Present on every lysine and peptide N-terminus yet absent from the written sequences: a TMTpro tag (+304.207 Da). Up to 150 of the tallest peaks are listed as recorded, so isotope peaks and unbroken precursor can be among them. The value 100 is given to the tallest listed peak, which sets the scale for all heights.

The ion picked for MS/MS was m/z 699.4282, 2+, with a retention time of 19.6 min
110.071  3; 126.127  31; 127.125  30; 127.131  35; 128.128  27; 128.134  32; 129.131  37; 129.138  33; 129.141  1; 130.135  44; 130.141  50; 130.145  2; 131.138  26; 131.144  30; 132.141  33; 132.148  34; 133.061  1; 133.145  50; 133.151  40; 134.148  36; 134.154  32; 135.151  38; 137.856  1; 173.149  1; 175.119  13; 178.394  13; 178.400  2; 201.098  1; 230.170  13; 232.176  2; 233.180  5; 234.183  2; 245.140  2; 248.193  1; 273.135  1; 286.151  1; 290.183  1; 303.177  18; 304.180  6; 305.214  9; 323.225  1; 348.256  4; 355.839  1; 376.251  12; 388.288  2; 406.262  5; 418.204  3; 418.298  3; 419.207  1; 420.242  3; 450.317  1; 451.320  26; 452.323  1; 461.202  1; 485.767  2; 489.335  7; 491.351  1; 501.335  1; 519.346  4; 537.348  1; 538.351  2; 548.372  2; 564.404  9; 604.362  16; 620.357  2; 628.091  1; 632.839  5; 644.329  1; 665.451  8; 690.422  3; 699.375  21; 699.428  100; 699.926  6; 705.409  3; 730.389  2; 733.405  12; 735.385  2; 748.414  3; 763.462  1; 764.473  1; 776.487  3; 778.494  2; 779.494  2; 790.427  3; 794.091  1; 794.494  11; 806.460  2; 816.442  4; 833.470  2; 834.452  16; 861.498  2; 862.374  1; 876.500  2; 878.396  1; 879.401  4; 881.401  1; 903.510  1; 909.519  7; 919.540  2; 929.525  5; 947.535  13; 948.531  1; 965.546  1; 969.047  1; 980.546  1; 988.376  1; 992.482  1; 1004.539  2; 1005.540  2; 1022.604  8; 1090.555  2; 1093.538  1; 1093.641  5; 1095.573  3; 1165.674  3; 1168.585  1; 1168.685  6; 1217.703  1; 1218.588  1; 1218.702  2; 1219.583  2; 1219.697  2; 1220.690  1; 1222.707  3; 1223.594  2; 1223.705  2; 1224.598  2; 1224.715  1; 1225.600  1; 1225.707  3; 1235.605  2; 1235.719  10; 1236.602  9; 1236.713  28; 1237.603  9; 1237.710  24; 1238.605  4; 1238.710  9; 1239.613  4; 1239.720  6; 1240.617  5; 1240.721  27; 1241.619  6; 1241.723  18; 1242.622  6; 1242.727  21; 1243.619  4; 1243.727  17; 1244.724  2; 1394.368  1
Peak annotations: 699.428 precursor^2+ | 133.145 tag reporter | 130.141 tag reporter | 130.135 tag reporter | 133.151 tag reporter | 135.151 tag reporter | 129.131 tag reporter | 134.148 tag reporter | 127.131 tag reporter | 132.148 tag reporter | 129.138 tag reporter | 132.141 tag reporter | 134.154 tag reporter | 128.134 tag reporter | 126.127 tag reporter | 131.144 tag reporter | 127.125 tag reporter | 128.128 tag reporter | 131.138 tag reporter | 451.320 y1 | 834.452 b5 | 604.362 b3 | 947.535 b6 | 376.251 b1 | 733.405 b4 | 794.494 y4 | 305.214 whole tag | 564.404 y2 | 665.451 y3 | 1022.604 y6 | 909.519 y5 | 489.335 b2 | 699.926 precursor^2+ isotope | 929.525 b6-H2O | 816.442 b5-H2O | 348.256 a1 | 776.487 y4-H2O | 690.422 precursor-H2O^2+ | 705.409 a4 | 919.540 a6 | 806.460 a5 | 130.145 tag reporter | 948.531 b6 isotope | 129.141 tag reporter | 452.323 y1 isotope
Possible identities:
#1 ALDETIK (99%)
Mods: only the fixed ones; Formula: C50[13C]14H110N10[15N]4O19; Intensity explained: 67%; Cleavages seen: 6 of 6; Order not shown by the fragments: none

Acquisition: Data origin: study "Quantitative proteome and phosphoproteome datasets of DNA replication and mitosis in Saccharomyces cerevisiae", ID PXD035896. This one is from Saccharomyces cerevisiae. Recorded for this sample: strain: W303; material: cells; genotype: wild type; medium: YEPD (yeast extract, peptone, glucose); method: TMT isobaric labelling. The proteins underwent trypsin digestion. The fragments were produced by HCD.